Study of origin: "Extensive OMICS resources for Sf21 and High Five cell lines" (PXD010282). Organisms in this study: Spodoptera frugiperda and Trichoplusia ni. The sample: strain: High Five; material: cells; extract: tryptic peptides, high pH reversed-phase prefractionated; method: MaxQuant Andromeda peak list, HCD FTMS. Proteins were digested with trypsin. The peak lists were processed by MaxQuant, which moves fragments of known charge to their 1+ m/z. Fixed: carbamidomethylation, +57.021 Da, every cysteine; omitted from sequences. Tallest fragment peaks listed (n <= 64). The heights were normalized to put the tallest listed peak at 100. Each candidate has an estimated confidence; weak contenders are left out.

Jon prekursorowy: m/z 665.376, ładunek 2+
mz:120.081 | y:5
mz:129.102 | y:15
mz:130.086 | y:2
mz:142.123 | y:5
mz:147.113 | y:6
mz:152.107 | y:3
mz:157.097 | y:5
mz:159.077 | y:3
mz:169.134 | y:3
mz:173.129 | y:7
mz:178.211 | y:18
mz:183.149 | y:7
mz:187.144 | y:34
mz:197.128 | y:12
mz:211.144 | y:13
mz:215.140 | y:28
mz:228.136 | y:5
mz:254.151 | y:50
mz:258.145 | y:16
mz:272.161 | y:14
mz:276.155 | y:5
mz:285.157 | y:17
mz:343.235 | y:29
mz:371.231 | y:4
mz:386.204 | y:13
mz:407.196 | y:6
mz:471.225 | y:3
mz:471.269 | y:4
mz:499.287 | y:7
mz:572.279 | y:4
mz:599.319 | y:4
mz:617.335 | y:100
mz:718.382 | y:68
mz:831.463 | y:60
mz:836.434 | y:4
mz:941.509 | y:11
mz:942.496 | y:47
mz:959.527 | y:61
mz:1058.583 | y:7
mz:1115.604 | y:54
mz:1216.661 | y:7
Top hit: LTGVQLTPLMEK
Reliability: firm
Mods: none | Calculated monoisotopic mass: 1328.7374 Da | Order not shown by the fragments: P8-L9
Fragment ions:
y1-H2O 129.102
y1-NH3 130.086
y1 147.113
internal GV 157.097
internal TG 159.077
internal PL-CO 183.149
a2 187.144
b2-H2O 197.128
internal PL 211.144
b2 215.140
internal VQ 228.136
b3-H2O 254.151
y2-H2O 258.145
b3 272.161
y2 276.155
internal GVQ 285.157
a4 343.235
b4 371.231
internal TGVQ 386.204
y3 407.196
internal PLME 471.225
b5 499.287
y5-H2O 599.319
y5 617.335
y6 718.382
y7 831.463
y8-H2O 941.509
y8-NH3 942.496
y8 959.527
y9 1058.583
y10 1115.604
y11 1216.661